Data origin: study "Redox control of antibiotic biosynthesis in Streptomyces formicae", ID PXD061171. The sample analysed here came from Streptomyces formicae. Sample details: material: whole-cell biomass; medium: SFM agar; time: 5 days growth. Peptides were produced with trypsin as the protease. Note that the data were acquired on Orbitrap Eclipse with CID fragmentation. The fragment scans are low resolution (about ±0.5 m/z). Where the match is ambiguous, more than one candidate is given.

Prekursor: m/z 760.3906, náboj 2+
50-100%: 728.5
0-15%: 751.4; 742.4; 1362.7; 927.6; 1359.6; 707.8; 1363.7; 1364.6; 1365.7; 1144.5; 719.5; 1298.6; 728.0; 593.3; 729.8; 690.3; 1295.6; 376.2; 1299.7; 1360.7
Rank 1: [TMTpro]-ATGYTETM[Oxidation]LGR
Confidence in the match: 0.60
Neutral mass: 1518.767 Da
Peak assignments: 751.4 = parent-H2O++, 927.6 = b(6)